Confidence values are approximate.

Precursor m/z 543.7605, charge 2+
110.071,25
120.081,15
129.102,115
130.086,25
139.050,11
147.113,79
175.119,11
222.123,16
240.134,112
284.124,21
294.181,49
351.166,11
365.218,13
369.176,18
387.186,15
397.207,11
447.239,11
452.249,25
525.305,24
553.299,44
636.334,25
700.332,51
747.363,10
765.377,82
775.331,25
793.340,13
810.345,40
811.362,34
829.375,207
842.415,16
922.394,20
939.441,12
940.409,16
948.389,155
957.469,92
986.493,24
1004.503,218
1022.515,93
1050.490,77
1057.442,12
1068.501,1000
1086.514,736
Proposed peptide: EKEM(ox)TSAFK [99%]
Modifications: oxidation on M4 | Formula: C46H75N11O17S | Theoretical neutral mass: 1085.5063 Da | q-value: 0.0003 | Source protein: Methylcrotonoyl-CoA carboxylase subunit alpha, mitochondrial (Mccc1, Q99MR8) | Location: 515-523 | Protein's organism: Mus musculus | Measured neutral mass: 1085.506 Da | Order taken from the database: none
Interpreted peaks: 120.081 [Imm-F] | 129.102 [y1-H2O+] | 130.086 [y1-NH3+] | 147.113 [y1+] | 240.134 [b2-H2O+] | 294.181 [y2+] | 365.218 [y3+] | 369.176 [b3-H2O+] | 387.186 [b3+] | 452.249 [y4+] | 553.299 [y5+] | 636.334 [y6-CH4SO+] | 700.332 [y6+] | 765.377 [y7-CH4SO+] | 775.331 [b7-H2O+] | 793.340 [b7+] | 811.362 [y7-H2O+] | 829.375 [y7+] | 922.394 [b8-H2O+] | 940.409 [b8+] | 957.469 [y8+] | 1086.514 [precursor+]

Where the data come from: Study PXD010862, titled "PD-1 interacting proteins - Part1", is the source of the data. The material is from Mus musculus. Experimental condition: material: CD4+ effector T cells; extract: Strep-Tactin affinity purification of PD-1 complexes. Digestion enzyme: trypsin. Instrument: Orbitrap Fusion Lumos. Note that fragments of known charge are reported as if singly charged.